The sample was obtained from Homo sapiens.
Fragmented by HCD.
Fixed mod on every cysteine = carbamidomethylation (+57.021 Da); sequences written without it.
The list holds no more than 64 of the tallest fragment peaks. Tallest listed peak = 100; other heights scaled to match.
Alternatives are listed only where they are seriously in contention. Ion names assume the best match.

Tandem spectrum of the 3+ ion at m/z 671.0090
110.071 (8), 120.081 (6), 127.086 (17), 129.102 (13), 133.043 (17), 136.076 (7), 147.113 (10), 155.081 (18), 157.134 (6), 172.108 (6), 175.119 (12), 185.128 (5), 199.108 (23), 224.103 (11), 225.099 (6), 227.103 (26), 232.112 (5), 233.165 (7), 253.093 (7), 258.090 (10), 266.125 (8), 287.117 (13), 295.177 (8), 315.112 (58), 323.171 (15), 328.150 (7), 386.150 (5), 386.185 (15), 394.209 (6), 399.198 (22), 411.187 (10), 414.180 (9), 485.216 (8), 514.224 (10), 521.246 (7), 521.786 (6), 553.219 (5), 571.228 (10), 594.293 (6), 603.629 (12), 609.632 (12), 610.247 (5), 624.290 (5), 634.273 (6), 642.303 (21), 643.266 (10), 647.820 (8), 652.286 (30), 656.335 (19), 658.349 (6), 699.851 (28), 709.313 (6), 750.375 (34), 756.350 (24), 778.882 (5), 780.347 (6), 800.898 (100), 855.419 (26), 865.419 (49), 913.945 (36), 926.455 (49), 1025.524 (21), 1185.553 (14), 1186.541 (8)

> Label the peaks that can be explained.
157.134 → a2
175.119 → y1
185.128 → b2
328.150 → internal-PET
521.786 → y9 2+
609.632 → y17 3+
647.820 → y12-NH3 2+
656.335 → y12 2+
658.349 → y6
699.851 → y13 2+
750.375 → y14 2+
800.898 → y15 2+
865.419 → y16 2+
913.945 → y17 2+

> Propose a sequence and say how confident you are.
- LAPETTSPGDRVETPVGER (confidence 0.99)